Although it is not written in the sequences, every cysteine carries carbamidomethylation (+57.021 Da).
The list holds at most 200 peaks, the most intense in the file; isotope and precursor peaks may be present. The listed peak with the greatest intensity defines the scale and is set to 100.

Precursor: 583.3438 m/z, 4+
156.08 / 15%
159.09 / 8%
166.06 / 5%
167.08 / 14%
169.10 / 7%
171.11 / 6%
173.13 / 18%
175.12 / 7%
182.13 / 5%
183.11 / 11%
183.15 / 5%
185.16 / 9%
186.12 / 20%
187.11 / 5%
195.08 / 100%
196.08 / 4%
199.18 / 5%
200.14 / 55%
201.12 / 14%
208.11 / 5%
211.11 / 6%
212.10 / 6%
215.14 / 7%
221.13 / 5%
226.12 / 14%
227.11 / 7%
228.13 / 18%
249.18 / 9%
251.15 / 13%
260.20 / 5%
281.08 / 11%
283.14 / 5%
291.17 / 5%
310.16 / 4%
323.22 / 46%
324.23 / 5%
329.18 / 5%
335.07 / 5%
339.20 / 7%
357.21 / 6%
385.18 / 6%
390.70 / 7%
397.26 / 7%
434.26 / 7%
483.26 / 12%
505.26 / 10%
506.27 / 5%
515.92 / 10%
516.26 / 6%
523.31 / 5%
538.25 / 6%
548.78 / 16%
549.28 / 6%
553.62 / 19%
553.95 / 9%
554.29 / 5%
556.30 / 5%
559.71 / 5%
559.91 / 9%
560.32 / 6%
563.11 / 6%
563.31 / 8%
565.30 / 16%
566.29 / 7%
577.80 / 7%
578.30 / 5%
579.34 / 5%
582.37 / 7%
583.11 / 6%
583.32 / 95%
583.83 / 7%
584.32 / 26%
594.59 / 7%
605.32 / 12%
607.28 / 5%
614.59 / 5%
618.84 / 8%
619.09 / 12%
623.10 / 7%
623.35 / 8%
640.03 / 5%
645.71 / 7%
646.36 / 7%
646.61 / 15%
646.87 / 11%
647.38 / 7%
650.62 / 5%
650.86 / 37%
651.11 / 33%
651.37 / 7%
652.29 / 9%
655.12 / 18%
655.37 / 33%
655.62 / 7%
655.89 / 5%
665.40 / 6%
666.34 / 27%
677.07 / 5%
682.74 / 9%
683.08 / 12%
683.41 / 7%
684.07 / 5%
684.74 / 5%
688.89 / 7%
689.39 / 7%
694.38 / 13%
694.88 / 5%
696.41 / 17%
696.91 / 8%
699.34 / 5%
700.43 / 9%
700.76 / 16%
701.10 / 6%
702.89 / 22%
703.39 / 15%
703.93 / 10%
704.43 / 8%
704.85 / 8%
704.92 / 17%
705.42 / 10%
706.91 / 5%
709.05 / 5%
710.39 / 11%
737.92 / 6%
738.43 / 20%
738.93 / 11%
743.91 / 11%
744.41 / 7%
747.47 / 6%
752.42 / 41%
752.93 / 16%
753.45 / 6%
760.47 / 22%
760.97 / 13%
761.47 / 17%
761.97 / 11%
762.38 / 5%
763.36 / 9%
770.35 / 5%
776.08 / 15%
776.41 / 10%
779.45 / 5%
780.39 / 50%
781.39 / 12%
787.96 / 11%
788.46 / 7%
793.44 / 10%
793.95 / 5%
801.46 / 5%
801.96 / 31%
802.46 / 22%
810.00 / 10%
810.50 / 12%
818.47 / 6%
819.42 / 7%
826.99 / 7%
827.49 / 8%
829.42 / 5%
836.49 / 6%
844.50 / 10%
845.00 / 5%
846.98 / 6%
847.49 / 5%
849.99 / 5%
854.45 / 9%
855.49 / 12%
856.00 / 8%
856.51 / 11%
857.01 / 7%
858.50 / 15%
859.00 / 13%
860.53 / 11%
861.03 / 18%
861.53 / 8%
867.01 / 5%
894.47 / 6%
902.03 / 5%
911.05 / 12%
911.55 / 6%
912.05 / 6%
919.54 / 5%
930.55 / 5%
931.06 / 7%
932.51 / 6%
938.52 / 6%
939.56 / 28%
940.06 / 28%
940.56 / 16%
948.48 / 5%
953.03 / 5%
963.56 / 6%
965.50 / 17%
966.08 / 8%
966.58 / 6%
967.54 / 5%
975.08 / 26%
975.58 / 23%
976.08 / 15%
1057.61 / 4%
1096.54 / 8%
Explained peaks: [(200.14, "a2"), (940.06, "y17 2+ iso1"), (939.56, "y17 2+"), (975.08, "y18 2+"), (975.58, "y18 2+ iso1"), (760.47, "y13 2+"), (228.13, "b2"), (861.03, "y15 2+ iso1"), (761.47, "y13 2+ iso2"), (940.56, "y17 2+ iso2"), (976.08, "y18 2+ iso2"), (760.97, "y13 2+ iso1"), (683.08, "y19 3+ iso1"), (911.05, "y16 2+"), (810.50, "y14 2+ iso1"), (860.53, "y15 2+"), (761.97, "y13 2+ iso3"), (810.00, "y14 2+"), (703.93, "y12 2+"), (682.74, "y19 3+"), (704.43, "y12 2+ iso1"), (861.53, "y15 2+ iso2"), (966.08, "y18-H2O 2+"), (647.38, "y11 2+"), (931.06, "y17-H2O 2+ iso1"), (683.41, "y19 3+ iso2"), (397.26, "y3"), (911.55, "y16 2+ iso1"), (912.05, "y16 2+ iso2"), (966.58, "y18-H2O 2+ iso1"), (211.11, "b2-NH3"), (930.55, "y17-H2O 2+"), (260.20, "y2")]
Putative IDs:
  NIGPAGTTVIIVRDDLIGKHLK (confident, 99%)
Mods: none
Mass error: -0.9 ppm
Share of listed intensity explained: 20%
Bonds covered: 12 of 21
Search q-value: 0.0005
From protein: Phosphoserine aminotransferase (Psat, Q9VAN0)
Position in protein: 195-216
Measured neutral mass: 2329.346 Da
Order taken from the database: N1-I2, V12-K19, L21-K22

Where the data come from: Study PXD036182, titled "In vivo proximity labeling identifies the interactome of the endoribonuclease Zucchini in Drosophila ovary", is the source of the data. organism=Drosophila melanogaster. Protease for the digest: trypsin. Acquisition details: instrument Orbitrap Eclipse, fragmentation HCD.